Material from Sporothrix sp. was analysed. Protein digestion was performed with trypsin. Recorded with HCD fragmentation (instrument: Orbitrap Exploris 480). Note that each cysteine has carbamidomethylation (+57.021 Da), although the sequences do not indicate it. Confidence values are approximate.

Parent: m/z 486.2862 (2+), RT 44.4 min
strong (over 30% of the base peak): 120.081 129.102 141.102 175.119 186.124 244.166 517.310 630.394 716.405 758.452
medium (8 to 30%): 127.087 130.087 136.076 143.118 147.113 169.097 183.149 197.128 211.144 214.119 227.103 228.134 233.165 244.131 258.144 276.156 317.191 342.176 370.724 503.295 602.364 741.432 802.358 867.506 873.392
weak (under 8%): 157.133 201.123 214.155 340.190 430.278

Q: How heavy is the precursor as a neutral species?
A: Applying (m/z − 1.00728) × 2 yields 970.558 Da.

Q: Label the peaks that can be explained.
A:
y1	175.119
a2	186.124
IS internal	201.123
b2	214.119
VQ internal	228.134
y3	317.191
b3	342.176
y7-H2O++	370.724
y4	430.278
y5	517.310
y6	630.394
y7-NH3	741.432
y7	758.452

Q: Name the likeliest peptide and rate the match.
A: NVQISLAAR
Confidence: 0.99
Other contenders: -

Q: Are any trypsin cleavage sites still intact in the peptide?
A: No site was missed.

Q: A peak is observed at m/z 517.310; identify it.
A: m/z 517.310 is identified as y5, representing the last 5 residues (SLAAR), charge 1+.

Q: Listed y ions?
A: y1, y3, y4, y5, y6 and y7.

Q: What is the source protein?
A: t-SNARE affecting a late Golgi compartment protein 2 (tlg2, A0ABP0DB59, Sporothrix epigloea), residues 171 to 179.